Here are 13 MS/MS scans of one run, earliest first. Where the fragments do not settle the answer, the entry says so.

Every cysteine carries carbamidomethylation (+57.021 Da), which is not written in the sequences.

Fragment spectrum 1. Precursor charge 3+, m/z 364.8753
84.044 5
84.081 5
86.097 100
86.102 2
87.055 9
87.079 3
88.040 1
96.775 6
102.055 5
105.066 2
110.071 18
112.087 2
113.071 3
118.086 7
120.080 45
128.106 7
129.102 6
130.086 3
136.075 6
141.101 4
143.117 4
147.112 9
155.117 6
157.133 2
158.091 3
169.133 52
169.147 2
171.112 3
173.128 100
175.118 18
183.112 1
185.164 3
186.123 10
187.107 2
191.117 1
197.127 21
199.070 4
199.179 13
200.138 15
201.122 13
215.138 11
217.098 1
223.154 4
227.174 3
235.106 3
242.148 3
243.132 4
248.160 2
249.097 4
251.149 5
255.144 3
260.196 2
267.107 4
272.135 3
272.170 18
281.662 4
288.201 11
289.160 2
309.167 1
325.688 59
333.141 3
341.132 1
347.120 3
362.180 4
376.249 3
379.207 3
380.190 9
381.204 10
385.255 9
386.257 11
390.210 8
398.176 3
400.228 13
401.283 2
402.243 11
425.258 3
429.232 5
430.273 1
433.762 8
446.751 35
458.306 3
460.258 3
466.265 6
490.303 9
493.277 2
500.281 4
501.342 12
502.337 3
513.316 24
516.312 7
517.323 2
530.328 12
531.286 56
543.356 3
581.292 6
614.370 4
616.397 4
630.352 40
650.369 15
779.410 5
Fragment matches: -
Assignment: no peptide assigned

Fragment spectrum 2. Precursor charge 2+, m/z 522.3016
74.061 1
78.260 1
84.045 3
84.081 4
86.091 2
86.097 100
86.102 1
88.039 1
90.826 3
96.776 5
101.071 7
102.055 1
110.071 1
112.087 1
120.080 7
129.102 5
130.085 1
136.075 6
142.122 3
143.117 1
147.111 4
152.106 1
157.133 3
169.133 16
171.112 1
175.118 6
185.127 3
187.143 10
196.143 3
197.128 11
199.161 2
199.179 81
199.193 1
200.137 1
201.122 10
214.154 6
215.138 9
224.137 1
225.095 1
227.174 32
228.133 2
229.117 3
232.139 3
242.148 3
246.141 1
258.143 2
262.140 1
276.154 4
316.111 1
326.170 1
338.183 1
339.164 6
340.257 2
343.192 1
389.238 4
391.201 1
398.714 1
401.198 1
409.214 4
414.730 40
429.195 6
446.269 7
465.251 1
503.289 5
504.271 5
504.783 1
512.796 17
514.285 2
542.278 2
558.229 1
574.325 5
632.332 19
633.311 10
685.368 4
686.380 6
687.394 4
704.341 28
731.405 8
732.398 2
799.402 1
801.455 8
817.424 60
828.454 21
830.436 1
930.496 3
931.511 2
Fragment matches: 147.111 (y1 +K), 276.154 (y2 +E), 389.238 (y3 +I), 633.311 (y5 +ED), 704.341 (y6 +A), 817.424 (y7 +I), 409.214 (y7^2), 930.496 (y8 +I), 227.174 (b2 +LI), 340.257 (b3 +I), 129.102 (y1-H2O), 130.085 (y1-NH3), 258.143 (y2-H2O), 199.179 (a2), 157.133 (int(IA-CO)), 185.127 (int(IA)), 201.122 (int(DI-CO)), 229.117 (int(DI)), 316.111 (int(AED)), 429.195 (int(IAED)), 84.045 (imm E-H2O), 84.081 (imm K-NH3), 86.097 (imm L/I), 88.039 (imm D), 102.055 (imm E)
Assignment: LIIAEDIEK
How sure: high
Could also be: none in contention
Calculated mass: 1042.5910 Da

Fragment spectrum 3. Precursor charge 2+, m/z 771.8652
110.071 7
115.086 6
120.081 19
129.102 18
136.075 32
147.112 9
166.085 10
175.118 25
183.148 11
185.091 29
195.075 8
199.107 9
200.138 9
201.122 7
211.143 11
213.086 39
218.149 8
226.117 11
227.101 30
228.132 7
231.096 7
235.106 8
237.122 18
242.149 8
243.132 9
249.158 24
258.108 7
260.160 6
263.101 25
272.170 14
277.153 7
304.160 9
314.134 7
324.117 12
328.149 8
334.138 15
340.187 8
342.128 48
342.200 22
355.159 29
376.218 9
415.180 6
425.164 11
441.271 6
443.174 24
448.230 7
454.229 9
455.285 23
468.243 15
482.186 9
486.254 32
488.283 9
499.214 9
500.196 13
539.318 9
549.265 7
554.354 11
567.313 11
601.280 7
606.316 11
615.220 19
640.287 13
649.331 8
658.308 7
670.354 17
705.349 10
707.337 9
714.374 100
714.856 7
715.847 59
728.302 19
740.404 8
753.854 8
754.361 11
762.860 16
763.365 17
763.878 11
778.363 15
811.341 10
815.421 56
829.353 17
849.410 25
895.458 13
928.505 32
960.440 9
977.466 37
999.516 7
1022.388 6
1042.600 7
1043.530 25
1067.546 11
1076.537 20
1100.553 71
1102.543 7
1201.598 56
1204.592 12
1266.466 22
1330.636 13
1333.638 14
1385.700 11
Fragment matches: -
Assignment: unidentified

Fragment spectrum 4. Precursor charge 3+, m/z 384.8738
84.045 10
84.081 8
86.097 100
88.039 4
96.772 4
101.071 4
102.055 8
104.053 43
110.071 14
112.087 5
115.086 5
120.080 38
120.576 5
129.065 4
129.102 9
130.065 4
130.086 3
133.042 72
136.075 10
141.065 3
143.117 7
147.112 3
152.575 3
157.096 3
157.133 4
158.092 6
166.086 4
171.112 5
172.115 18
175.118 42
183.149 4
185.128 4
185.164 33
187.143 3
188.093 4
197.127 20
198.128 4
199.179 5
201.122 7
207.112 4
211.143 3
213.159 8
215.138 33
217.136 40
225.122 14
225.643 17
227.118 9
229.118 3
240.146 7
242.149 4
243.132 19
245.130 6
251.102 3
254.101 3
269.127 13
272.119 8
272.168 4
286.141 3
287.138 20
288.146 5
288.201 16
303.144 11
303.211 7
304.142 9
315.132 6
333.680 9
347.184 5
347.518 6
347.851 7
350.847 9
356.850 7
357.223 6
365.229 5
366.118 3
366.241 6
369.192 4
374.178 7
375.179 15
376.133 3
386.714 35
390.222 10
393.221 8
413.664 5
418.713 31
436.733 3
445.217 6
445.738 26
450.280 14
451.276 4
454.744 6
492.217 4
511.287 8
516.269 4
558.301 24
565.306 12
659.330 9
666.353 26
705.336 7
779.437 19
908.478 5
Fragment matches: -
Assignment: not identified

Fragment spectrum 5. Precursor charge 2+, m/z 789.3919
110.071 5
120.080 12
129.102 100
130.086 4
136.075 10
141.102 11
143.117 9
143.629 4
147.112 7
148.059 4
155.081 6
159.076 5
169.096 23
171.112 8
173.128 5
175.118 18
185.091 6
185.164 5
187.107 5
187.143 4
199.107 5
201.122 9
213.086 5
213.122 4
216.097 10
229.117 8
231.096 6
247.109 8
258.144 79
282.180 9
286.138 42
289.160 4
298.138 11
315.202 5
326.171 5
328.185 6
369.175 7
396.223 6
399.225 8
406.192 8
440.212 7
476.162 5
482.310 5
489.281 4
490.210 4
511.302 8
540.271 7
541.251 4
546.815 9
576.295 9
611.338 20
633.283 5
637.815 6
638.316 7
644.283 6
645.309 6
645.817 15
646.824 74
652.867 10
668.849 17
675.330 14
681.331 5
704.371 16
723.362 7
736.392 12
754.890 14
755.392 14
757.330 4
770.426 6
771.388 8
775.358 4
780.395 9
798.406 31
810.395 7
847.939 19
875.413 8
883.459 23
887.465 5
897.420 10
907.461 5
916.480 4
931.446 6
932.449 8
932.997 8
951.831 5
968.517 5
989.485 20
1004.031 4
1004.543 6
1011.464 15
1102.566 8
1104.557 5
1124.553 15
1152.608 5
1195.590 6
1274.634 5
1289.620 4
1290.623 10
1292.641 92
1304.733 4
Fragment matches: 406.192 (y4), 576.295 (y6 +GL), 723.362 (y7 +F), 810.395 (y8 +S), 897.420 (y9 +S), 1011.464 (y10 +N), 1124.553 (y11 +L), 1195.590 (y12 +A), 1292.641 (y13 +P), 646.824 (y13^2), 675.330 (y14^2 +G), 229.117 (b2 +EV), 286.138 (b3 +G), 440.212 (y9-H2O^2), 1274.634 (y13-H2O), 637.815 (y13-H2O^2), 638.316 (y13-NH3^2), 201.122 (a2), 258.144 (a3), 282.180 (int(PAL)), 396.223 (int(PALN)), 120.080 (imm F)
Assignment: EVGPALNSSFGLGSKD
How sure: medium
Could also be: none in contention

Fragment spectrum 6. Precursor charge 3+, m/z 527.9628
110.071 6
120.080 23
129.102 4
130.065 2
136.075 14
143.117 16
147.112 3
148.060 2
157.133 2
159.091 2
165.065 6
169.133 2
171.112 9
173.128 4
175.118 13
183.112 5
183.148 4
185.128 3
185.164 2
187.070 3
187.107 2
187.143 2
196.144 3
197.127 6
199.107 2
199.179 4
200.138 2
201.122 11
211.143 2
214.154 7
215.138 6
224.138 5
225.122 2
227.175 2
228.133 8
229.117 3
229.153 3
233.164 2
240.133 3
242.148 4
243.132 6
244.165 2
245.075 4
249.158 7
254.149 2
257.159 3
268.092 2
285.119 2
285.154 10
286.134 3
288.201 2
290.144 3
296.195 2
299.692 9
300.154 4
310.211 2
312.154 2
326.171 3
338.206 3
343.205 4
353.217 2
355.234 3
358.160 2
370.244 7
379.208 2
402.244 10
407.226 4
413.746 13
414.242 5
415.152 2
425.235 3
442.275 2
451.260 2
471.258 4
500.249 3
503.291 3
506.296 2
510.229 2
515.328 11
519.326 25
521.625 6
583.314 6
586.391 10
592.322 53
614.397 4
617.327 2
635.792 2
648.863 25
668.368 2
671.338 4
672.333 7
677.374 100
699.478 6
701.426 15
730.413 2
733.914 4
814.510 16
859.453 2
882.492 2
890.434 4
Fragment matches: 175.118 (y1 +R), 343.205 (y3 +PA), 442.275 (y4 +V), 299.692 (y5^2 +R), 413.746 (y7^2 +LD), 471.258 (y8^2 +D), 592.322 (y10^2 +EL), 648.863 (y11^2 +I), 677.374 (y12^2 +G), 733.914 (y13^2 +L), 228.133 (b3 +GGL), 285.154 (b4 +G), 668.368 (b13^2), 583.314 (y10-H2O^2), 200.138 (a3), 257.159 (a4), 521.625 (p-H2O^3), 300.154 (int(GIE)), 358.160 (int(ELD))
Assignment: GGLGIELDLDRVPAR with an M+1 precursor
How sure: high
Could also be: none in contention
Calculated mass: 1579.8682 Da

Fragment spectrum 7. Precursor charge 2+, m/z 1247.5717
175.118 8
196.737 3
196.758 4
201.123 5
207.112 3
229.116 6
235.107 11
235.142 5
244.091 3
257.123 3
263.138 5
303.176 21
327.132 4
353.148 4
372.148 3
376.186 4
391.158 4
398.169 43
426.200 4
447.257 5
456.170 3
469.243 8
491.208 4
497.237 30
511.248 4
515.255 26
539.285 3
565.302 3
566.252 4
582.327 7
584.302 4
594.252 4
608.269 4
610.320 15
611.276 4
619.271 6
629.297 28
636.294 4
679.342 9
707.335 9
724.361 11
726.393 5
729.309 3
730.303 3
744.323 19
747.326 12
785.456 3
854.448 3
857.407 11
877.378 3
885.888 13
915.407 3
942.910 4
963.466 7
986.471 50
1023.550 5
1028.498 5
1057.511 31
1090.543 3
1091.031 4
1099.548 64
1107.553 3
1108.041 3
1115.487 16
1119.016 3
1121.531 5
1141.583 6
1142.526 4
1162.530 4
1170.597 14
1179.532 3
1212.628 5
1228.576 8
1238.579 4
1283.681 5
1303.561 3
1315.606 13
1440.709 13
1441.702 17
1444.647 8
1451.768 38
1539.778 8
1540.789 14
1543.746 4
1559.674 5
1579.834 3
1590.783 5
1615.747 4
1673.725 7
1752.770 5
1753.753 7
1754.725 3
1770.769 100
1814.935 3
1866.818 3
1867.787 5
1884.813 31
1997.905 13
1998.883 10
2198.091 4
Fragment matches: 175.118 (y1 +R), 303.176 (y2 +Q), 515.255 (y4 +PD), 629.297 (y5 +N), 744.323 (y6 +D), 857.407 (y7 +I), 1228.576 (y10 +VEE[Methyl]), 1315.606 (y11 +S), 1444.647 (y12 +E), 1559.674 (y13 +D), 1673.725 (y14 +N), 1770.769 (y15 +P), 885.888 (y15^2), 1884.813 (y16 +N), 942.910 (y16^2), 1997.905 (y17 +L), 235.107 (b2 +AY), 398.169 (b3 +Y), 497.237 (b4 +V), 610.320 (b5 +L), 724.361 (b6 +N), 1179.532 (b10), 1752.770 (y15-H2O), 1753.753 (y15-NH3), 877.378 (y15-NH3^2), 1867.787 (y16-NH3), 707.335 (b6-NH3), 207.112 (a2), 469.243 (a4), 582.327 (a5), 201.123 (int(VE-CO)), 229.116 (int(VE)), 235.142 (int(YV-CO)), 244.091 (int(DQ)), 263.138 (int(YV)), 327.132 (int(YY)), 426.200 (int(YYV)), 456.170 (int(PNDE)), 539.285 (int(YYVL))
Assignment: AYYVLNPNDESVEE[Methyl]IDNPDQR
How sure: very low
Could also be: AYYVLNPNDESVE[Methyl]EIDNPDQR (very low)
The doubt is over which residue is modified.

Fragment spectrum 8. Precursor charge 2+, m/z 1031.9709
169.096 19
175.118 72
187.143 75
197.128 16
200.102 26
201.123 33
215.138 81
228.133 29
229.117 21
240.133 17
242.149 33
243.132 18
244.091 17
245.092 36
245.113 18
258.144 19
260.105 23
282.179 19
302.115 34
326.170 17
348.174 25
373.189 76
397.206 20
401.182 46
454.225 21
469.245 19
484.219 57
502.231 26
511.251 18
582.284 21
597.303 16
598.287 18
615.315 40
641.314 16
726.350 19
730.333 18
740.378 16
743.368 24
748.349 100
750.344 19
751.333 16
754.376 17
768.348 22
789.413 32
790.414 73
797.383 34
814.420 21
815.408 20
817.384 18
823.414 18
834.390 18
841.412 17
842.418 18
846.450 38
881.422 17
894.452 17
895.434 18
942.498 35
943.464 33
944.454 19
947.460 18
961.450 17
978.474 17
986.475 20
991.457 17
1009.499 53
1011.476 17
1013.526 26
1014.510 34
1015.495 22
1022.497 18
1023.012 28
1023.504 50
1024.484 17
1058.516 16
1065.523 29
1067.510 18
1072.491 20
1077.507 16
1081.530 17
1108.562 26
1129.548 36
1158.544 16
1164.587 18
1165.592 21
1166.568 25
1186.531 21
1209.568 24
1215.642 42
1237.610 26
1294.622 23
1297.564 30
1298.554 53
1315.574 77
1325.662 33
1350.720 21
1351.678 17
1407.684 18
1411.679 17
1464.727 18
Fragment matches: -
Assignment: unassigned

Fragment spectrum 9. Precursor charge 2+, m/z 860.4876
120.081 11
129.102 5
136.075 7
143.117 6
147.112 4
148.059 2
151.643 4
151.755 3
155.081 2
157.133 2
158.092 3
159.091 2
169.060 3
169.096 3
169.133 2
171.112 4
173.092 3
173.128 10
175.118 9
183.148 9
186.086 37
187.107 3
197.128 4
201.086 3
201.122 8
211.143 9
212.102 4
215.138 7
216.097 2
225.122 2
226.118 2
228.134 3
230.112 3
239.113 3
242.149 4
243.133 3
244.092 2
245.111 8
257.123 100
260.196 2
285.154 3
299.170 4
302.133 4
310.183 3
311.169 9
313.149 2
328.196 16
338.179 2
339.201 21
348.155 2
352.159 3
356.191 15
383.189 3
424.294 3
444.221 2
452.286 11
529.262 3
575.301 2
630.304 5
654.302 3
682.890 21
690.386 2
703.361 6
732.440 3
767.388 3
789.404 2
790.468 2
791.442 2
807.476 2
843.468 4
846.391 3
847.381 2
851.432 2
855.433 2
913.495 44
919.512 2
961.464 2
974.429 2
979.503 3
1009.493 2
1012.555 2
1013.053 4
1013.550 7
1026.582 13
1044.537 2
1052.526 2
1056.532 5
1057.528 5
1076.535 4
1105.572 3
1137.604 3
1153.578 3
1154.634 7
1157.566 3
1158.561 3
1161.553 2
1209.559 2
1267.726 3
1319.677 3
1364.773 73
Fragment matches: -
Assignment: no peptide assigned

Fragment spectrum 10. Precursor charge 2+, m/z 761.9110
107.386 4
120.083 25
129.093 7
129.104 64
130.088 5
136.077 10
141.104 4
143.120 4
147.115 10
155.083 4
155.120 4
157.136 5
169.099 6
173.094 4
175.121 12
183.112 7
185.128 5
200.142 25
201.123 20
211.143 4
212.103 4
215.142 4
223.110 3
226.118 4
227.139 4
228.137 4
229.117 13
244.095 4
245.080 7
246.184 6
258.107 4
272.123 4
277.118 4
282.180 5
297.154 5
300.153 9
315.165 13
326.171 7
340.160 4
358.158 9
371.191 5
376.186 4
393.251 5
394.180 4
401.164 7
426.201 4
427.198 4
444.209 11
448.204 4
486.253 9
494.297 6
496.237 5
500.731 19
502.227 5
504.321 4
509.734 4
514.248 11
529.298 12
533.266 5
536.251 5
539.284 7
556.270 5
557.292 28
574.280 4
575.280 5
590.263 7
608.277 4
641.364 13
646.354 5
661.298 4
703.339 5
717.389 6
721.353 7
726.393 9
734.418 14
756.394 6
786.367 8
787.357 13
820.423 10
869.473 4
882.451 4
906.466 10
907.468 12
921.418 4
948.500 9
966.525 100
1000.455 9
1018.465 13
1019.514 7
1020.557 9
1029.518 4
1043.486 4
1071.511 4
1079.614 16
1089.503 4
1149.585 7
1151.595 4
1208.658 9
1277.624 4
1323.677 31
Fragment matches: 147.115 (y1 +K), 246.184 (y2 +V), 393.251 (y3 +F), 494.297 (y4 +T), 641.364 (y5 +F), 756.394 (y6 +D), 869.473 (y7 +L), 966.525 (y8 +P), 1079.614 (y9 +L), 1208.658 (y10 +E), 315.165 (b3 +GKE), 444.209 (b4 +E), 557.292 (b5 +L), 882.451 (b8 +PLD), 1029.518 (b9 +F), 1277.624 (b11 +TF), 130.088 (y1-NH3), 169.099 (b2-NH3), 297.154 (b3-H2O), 426.201 (b4-H2O), 539.284 (b5-H2O), 529.298 (a5), 326.171 (int(PLD)), 376.186 (int(LDF)), 721.353 (int(PLDFTF)), 120.083 (imm F)
Assignment: GKEELPLDFTFVK
How sure: high
Could also be: none in contention
Calculated mass: 1521.8079 Da

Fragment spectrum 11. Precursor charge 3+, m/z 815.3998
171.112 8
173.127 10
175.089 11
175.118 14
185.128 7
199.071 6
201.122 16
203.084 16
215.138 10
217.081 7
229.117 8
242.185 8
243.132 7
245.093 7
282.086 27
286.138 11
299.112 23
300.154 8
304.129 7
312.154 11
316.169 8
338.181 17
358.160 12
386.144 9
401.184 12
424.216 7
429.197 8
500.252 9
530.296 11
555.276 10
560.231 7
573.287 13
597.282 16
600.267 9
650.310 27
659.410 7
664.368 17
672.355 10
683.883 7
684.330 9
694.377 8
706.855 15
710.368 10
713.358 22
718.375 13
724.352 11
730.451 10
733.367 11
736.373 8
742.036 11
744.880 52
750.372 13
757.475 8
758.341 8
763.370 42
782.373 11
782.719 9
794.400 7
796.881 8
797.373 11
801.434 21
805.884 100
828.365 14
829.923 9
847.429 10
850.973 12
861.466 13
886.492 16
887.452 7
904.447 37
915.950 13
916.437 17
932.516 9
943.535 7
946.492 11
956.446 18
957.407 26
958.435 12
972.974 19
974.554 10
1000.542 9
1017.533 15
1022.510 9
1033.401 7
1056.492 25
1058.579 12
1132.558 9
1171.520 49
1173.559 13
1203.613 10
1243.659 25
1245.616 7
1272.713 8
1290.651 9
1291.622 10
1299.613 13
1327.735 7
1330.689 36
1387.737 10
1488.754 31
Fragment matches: 597.282 (y5), 710.368 (y6 +I), 847.429 (y7 +H), 424.216 (y7^2), 904.447 (y8 +G), 1017.533 (y9 +I), 1203.613 (y10 +W), 1290.651 (y11 +S), 1488.754 (y13 +PT), 744.880 (y13^2), 801.434 (y14^2 +L), 829.923 (y15^2 +G), 887.452 (y16^2 +D), 915.950 (y17^2 +G), 736.373 (y13-NH3^2)
Assignment: VGPMIN[Deamidated]GDGLPTSWIGHISFTDK with an M+1 precursor
How sure: medium
Could also be: VGPMINGDGLPTSWIGHISFTDK with an M+2 precursor (very low)
Either deamidation, or the instrument picked a heavier isotope.

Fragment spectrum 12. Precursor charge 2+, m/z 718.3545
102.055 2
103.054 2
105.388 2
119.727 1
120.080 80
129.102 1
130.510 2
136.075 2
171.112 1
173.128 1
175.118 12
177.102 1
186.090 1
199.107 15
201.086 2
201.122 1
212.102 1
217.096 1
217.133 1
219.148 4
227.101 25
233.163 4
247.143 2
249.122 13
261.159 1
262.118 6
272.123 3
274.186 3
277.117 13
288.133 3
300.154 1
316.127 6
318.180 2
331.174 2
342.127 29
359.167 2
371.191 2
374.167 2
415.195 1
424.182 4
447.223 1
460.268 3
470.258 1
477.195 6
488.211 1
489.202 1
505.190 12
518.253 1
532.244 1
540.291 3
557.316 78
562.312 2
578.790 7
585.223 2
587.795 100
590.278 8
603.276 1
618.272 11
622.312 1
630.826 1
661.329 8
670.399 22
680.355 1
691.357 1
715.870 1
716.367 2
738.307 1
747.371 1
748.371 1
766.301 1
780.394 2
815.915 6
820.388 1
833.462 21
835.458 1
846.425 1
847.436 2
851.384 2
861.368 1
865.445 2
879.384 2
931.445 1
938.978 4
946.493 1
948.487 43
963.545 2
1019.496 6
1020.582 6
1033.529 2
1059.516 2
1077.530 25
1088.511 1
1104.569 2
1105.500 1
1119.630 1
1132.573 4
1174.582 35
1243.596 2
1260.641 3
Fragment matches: 175.118 (y1 +R), 274.186 (y2 +V), 460.268 (y3 +W), 557.316 (y4 +P), 670.399 (y5 +L), 833.462 (y6 +Y), 948.487 (y7 +D), 1077.530 (y8 +Q[Deamidated]), 1174.582 (y9 +P), 587.795 (y9^2), 661.329 (y10^2 +F), 262.118 (b3 +GGF), 359.167 (b4 +P), 488.211 (b5 +Q[Deamidated]), 766.301 (b7 +DY), 879.384 (b8 +L), 540.291 (y4-NH3), 1059.516 (y8-H2O), 578.790 (y9-H2O^2), 585.223 (b6-H2O), 861.368 (b8-H2O), 331.174 (a4), 738.307 (a7), 851.384 (a8), 199.107 (int(PQ[Deamidated]-CO)), 227.101 (int(PQ[Deamidated])), 342.127 (int(PQ[Deamidated]D)), 374.167 (int(FPQ[Deamidated])), 505.190 (int(PQ[Deamidated]DY)), 618.272 (int(PQ[Deamidated]DYL)), 120.080 (imm F), 136.075 (imm Y)
Assignment: GGFPQ[Deamidated]DYLPWVR
How sure: high
Could also be: none in contention
Calculated mass: 1434.6932 Da

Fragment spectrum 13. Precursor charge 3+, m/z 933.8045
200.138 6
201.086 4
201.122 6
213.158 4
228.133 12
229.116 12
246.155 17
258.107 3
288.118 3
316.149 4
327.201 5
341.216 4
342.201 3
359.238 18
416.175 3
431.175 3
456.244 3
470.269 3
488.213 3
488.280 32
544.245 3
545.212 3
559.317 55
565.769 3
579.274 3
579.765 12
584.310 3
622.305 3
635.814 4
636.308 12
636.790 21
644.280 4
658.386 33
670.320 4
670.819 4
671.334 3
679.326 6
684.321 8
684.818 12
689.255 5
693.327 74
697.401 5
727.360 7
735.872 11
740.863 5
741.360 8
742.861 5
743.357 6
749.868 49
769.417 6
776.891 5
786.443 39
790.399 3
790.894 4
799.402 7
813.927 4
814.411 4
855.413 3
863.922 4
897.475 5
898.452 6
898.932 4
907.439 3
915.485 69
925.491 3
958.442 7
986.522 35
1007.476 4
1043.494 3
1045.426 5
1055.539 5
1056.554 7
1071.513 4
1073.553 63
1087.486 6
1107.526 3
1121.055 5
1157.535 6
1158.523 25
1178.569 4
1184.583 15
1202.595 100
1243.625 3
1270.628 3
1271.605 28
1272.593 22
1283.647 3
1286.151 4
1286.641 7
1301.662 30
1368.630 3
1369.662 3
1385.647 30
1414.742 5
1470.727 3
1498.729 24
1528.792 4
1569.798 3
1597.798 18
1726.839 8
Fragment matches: -
Assignment: unassigned

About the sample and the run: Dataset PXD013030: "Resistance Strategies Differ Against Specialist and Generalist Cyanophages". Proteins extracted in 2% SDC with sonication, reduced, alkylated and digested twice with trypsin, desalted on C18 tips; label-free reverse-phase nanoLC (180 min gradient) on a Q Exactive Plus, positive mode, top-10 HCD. Conditions of this sample: organism: Synechococcus; treatment: cyanophage infection. The sample was digested using trypsin. Fragmentation by HCD.